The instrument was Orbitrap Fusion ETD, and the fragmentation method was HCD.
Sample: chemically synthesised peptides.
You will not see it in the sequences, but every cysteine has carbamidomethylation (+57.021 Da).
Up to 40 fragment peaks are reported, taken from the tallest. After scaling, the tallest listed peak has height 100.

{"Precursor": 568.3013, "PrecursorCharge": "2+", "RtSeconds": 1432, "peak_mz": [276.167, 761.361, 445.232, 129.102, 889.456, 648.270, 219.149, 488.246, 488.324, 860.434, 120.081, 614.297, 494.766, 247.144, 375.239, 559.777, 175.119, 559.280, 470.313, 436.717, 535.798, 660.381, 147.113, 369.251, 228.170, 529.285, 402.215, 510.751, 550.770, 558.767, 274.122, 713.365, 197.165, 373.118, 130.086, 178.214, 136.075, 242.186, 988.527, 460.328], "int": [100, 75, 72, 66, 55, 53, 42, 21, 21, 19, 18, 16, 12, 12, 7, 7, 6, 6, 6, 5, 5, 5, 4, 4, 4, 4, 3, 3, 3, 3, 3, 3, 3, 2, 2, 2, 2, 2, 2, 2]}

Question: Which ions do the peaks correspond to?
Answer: {"y1": 175.119, "y2": 276.167, "y4": 488.246, "y6": 761.361, "y7": 889.456, "y7++": 445.232, "y8": 988.527, "y8++": 494.766, "b2": 247.144, "b3": 375.239, "b4": 488.324, "b7": 860.434, "y7-NH3++": 436.717, "b4-H2O": 470.313, "a2": 219.149, "a4": 460.328, "internal-VK": 228.170, "internal-KL": 242.186, "internal-LC": 274.122, "internal-CPD": 373.118, "internal-KLC": 402.215, "immonium F": 120.081}

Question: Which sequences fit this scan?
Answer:
- FVKLCPDTR | 99%

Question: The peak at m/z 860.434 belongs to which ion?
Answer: At m/z 860.434: b7, corresponding to the first 7 residues (FVKLCPD), charge 1+.